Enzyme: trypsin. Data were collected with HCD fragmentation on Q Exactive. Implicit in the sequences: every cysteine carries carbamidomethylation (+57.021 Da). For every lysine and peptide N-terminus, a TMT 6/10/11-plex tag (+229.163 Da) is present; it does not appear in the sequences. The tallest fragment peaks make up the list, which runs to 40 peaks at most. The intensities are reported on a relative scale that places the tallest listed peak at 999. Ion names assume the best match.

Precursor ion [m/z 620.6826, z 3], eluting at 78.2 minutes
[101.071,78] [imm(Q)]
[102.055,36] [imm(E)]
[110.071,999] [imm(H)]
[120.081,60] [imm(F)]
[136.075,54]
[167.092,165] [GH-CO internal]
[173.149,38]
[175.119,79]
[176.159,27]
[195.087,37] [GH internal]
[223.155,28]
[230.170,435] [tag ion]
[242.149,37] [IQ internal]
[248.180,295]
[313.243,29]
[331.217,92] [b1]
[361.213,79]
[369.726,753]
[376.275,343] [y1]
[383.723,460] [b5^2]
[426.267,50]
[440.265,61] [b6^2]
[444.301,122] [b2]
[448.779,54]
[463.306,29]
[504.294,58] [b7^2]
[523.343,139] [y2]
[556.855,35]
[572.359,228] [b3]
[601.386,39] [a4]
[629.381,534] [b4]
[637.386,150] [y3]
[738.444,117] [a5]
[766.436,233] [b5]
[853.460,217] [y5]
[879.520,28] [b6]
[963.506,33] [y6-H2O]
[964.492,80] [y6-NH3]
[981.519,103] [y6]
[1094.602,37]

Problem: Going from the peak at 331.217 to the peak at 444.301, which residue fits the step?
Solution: Taking the difference yields 113.084, in agreement with leucine or isoleucine (L/I), residue mass 113.084.

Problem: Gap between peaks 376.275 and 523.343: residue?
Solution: The gap is 147.068, which matches phenylalanine (F), residue mass 147.068.

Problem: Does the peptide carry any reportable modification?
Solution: No, none to report.

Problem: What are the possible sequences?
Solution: TIQGHLQSENFK, confident

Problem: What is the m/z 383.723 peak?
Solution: What appears at m/z 383.723 is b5^2, namely the first 5 residues (TIQGH), charge 2+.